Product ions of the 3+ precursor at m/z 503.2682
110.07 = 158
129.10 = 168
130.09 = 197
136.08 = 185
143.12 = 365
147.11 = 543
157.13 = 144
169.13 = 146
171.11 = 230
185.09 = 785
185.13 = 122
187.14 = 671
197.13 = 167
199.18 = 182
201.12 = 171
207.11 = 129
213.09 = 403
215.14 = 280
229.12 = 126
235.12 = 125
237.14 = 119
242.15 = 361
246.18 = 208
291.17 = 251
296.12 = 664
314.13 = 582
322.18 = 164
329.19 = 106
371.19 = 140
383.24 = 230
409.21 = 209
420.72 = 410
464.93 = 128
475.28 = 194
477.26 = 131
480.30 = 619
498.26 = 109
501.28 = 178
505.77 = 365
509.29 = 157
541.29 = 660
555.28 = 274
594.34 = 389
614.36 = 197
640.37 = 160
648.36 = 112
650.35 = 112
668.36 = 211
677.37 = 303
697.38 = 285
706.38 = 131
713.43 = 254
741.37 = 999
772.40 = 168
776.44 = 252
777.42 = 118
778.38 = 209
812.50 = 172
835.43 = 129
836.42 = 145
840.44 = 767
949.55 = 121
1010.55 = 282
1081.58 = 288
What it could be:
1. DPTIAGIVM[Oxidation]NPHVK [0.98]
Theoretical neutral mass: 1506.7864 Da; Error: -2.4 ppm; Explained intensity: 78%; Bond coverage: 13 of 13; Observed mass: 1506.783 Da
Matched peaks: {"y1": 147.11, "y2": 246.18, "y3": 383.24, "y4": 480.30, "y5": 594.34, "y6": 741.37, "y6^2": 371.19, "y7": 840.44, "y7^2": 420.72, "y8^2": 477.26, "y9": 1010.55, "y9^2": 505.77, "y10": 1081.58, "y10^2": 541.29, "y12^2": 648.36, "y13^3": 464.93, "b2": 213.09, "b3": 314.13, "b5": 498.26, "b6": 555.28, "b7": 668.36, "y1-18": 129.10, "y1-17": 130.09, "y6-64": 677.37, "y7-64": 776.44, "y10-64^2": 509.29, "b3-18": 296.12, "b4-18": 409.21, "b7-18": 650.35, "a2": 185.09, "a7": 640.37, "internal-GI-28": 143.12, "internal-IA-28": 157.13, "internal-GI": 171.11, "internal-IA": 185.13, "internal-TI-28": 187.14, "internal-TI-18": 197.13, "internal-TI": 215.14, "internal-PH": 235.12, "internal-HV": 237.14, "internal-IAG": 242.15, "H immonium": 110.07}
Further peaks fit a co-eluting peptide: LDETVHVVIATPGR (3+, m/z 502.95): b2 229.12, y3 329.19, y5 501.28, y6 614.36, y7 713.43, y8 812.50, y9 949.55

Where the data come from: Sample organism: Scophthalmus maximus. Sample details: material: liver lipid droplets; time: 48 hours post-injection; treatment: PBS injection (control). Cleavage enzyme: trypsin. Fragmentation was carried out by HCD, with Q Exactive HF as the instrument.